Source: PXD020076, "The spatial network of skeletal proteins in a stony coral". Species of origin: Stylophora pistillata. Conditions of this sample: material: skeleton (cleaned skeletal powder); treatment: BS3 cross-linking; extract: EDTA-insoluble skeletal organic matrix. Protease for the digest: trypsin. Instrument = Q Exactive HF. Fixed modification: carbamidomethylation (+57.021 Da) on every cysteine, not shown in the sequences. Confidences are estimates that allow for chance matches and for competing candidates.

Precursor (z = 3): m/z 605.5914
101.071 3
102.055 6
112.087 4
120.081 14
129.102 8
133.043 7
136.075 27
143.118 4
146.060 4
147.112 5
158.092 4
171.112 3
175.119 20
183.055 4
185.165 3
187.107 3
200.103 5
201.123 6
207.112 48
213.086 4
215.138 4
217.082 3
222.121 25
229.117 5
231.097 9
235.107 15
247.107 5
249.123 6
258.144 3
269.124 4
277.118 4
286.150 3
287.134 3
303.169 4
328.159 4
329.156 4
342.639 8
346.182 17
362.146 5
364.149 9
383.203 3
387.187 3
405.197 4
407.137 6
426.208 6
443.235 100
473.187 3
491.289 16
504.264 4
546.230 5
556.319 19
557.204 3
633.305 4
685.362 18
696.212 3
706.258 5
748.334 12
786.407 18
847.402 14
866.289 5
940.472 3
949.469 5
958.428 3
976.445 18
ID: W(+31.99)AQQCCYTEIPGGGR, 85%
Chemical formula: C75H111N23O26S2 | Theoretical neutral mass: 1813.7512 Da | Precursor mass error: +0.6 ppm | Bonds covered: 9 of 14 | Observed mass: 1813.752 Da | Stretches of unproven order: W1-Q4
Assignments:
| m/z | ion |
|---|---|
| 101.071 | imm. Q |
| 102.055 | imm. E |
| 112.087 | imm. R-NH3 |
| 133.043 | imm. C(cam) |
| 136.075 | imm. Y |
| 158.092 | y1-NH3 |
| 175.119 | y1 |
| 200.103 | internal AQ |
| 213.086 | internal TE-H2O |
| 222.121 | y5++ |
| 231.097 | internal TE |
| 269.124 | internal PGGG |
| 328.159 | internal AQQ |
| 329.156 | y4-NH3 |
| 346.182 | y4 |
| 426.208 | y5-NH3 |
| 443.235 | y5 |
| 546.230 | b4 |
| 556.319 | y6 |
| 685.362 | y7 |
| 706.258 | b5 |
| 786.407 | y8 |
| 866.289 | b6 |
| 949.469 | y9 |